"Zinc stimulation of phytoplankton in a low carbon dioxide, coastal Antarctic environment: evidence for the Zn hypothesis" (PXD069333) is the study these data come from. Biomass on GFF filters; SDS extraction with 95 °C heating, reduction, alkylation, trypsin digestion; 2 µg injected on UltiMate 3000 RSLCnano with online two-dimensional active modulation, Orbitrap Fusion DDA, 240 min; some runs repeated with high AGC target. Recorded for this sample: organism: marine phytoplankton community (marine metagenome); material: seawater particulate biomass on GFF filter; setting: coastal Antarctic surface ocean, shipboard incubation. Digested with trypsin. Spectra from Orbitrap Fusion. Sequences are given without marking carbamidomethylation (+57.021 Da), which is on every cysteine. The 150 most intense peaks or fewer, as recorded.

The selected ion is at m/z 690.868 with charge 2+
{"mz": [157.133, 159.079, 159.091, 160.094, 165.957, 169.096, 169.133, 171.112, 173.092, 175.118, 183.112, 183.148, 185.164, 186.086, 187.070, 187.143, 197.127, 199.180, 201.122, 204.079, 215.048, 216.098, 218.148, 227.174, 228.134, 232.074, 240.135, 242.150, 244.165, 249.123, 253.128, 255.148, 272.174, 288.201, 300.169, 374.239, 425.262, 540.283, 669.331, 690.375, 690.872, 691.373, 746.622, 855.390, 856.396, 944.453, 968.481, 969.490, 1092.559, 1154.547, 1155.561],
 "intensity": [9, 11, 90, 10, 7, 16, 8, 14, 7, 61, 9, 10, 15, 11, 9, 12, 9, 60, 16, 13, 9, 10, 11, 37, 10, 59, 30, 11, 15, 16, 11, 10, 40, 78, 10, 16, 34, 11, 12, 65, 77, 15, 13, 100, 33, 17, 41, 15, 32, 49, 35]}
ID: IIWIGEEDHLR
ID confidence: 99%
Elemental formula: C63H97N17O18
Monoisotopic mass: 1379.7197 Da
Share of listed intensity explained: 53%
Neutral mass: 1379.721 Da
Order not fixed by the main ion series: G5-E6
Interpreted peaks:
| m/z | ion |
|---|---|
| 175.118 | y1 |
| 288.201 | y2 |
| 425.262 | y3 |
| 540.283 | y4 |
| 669.331 | y5 |
| 855.390 | y7 |
| 968.481 | y8 |
| 1154.547 | y9 |
| 227.174 | b2 |
| 199.180 | a2 |
| 171.112 | int. IG |
| 187.070 | int. GE |
| 272.174 | int. IW-CO |
| 300.169 | int. IW |
| 159.091 | immonium W |
| 160.094 | immonium W M+1 |
| 856.396 | y7 M+1 |
| 969.490 | y8 M+1 |